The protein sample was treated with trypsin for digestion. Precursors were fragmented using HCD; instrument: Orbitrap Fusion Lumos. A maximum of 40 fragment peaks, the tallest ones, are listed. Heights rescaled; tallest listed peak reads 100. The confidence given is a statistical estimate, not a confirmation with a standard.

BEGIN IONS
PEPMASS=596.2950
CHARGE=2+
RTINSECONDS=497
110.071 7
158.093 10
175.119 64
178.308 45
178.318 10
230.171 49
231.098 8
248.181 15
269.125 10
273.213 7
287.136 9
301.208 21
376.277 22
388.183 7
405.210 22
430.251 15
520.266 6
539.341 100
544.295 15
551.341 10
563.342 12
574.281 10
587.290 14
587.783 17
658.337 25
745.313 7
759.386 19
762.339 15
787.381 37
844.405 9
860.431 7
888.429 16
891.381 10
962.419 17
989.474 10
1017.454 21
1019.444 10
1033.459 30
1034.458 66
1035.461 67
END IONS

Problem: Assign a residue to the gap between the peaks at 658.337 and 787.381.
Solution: Gap of 129.044 observed, consistent with residue mass 129.043 for glutamate (E).

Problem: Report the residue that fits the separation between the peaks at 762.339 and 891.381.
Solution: The residue matching the gap of 129.042 is glutamate (E), residue mass 129.043.

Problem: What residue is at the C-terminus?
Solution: Arginine, R.

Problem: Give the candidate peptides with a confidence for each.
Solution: (+229.16)-AENNETER
Confidence: almost certain

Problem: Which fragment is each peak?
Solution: y1 (175.119); y3 (405.210); y6 (762.339); y7 (891.381); b1 (301.208); b2 (430.251); b3 (544.295); b4 (658.337); b5 (787.381); b6 (888.429); y1-17 (158.093); y2-17 (287.136); y3-17 (388.183); y6-17 (745.313); a1 (273.213); a5 (759.386); a6 (860.431); p-18(2+) (587.290); p-17(2+) (587.783); tag ion (230.171)

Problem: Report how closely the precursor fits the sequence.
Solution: Error +2.0 ppm vs. calculated m/z 596.2938.

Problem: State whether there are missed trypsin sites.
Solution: Missed sites: 0.

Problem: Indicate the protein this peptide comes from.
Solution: NAD(P)H-quinone oxidoreductase subunit S, chloroplastic (ndhS, Q9T0A4), residues 88 to 95.